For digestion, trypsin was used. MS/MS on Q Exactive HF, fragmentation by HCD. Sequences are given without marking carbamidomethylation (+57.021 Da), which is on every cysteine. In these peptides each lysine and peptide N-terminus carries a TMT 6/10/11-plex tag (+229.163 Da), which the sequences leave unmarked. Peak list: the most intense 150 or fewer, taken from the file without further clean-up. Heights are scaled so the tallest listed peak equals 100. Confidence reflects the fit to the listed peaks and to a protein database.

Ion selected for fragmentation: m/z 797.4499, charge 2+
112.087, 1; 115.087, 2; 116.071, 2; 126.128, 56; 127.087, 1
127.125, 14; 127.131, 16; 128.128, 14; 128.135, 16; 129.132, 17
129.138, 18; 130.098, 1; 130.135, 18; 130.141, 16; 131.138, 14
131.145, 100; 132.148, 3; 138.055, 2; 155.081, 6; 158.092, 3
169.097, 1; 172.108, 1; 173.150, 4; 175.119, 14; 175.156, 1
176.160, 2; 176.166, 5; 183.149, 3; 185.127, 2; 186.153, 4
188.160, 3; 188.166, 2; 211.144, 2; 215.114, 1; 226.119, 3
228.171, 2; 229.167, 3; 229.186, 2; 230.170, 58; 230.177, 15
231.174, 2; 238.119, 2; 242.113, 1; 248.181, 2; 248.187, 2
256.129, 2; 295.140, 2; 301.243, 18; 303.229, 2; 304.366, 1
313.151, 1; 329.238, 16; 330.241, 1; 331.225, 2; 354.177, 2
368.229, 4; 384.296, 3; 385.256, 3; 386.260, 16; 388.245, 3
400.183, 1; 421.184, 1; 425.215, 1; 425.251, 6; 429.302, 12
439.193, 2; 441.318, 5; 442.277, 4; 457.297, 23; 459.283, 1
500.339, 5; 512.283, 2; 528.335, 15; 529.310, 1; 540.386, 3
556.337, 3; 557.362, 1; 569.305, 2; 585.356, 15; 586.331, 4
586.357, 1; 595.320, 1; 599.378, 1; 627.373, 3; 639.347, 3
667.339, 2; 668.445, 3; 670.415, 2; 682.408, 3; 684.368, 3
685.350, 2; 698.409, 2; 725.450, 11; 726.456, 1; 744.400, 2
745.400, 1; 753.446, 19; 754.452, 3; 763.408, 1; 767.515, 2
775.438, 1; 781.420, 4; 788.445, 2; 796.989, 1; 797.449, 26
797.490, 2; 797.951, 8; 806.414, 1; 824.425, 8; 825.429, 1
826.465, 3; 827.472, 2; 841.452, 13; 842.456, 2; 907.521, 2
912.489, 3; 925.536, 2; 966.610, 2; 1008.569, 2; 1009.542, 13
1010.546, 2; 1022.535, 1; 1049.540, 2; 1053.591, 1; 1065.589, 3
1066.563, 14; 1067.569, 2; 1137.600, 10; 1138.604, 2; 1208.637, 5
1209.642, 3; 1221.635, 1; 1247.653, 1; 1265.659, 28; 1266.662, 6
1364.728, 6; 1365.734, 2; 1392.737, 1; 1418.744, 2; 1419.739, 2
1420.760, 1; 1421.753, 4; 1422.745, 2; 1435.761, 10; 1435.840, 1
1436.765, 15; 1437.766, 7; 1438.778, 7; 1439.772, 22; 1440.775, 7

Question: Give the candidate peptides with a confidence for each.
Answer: VGAAGPAPGTGSGPLR - 99%

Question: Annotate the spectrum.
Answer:
175.119 → y_1 +R
385.256 → y_3 +PL
442.277 → y_4 +G
529.310 → y_5 +S
586.331 → y_6 +G
744.400 → y_8 +GT
841.452 → y_9 +P
912.489 → y_10 +A
1009.542 → y_11 +P
1066.563 → y_12 +G
1137.600 → y_13 +A
569.305 → y_13²⁺
1208.637 → y_14 +A
1265.659 → y_15 +G
329.238 → b_1 +V
386.260 → b_2 +G
457.297 → b_3 +A
528.335 → b_4 +A
585.356 → b_5 +G
682.408 → b_6 +P
753.446 → b_7 +A
907.521 → b_9 +PG
1008.569 → b_10 +T
1065.589 → b_11 +G
158.092 → y_1-NH3
368.229 → y_3-NH3
425.251 → y_4-NH3
512.283 → y_5-NH3
824.425 → y_9-NH3
1049.540 → y_12-NH3
1247.653 → y_15-H2O
301.243 → a_1
429.302 → a_3
500.339 → a_4
557.362 → a_5
725.450 → a_7
788.445 → precursor-H2O²⁺
797.449 → precursor²⁺
127.087 → int. GP-CO
155.081 → int. GP
169.097 → int. PA
183.149 → int. PL-CO
211.144 → int. PL
226.119 → int. AGP
238.119 → int. PGT-H2O
242.113 → int. SGP
256.129 → int. PGT
313.151 → int. PGTG
400.183 → int. PGTGS
112.087 → imm(R-NH3)
230.170 → cleaved tag
126.128 → reporter ion
127.125 → reporter ion
127.131 → reporter ion
128.128 → reporter ion
128.135 → reporter ion
129.132 → reporter ion
129.138 → reporter ion
130.135 → reporter ion
130.141 → reporter ion
131.138 → reporter ion
131.145 → reporter ion
132.148 → reporter ion+i
231.174 → cleaved tag+i
330.241 → b_1+i
586.357 → b_5+i
726.456 → a_7+i
745.400 → y_8+i
754.452 → b_7+i
797.951 → precursor²⁺+i
825.429 → y_9-NH3+i
842.456 → y_9+i
1010.546 → y_11+i
1067.569 → y_12+i
1138.604 → y_13+i
1209.642 → y_14+i
1266.662 → y_15+i

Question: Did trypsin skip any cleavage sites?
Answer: Missed sites: 0.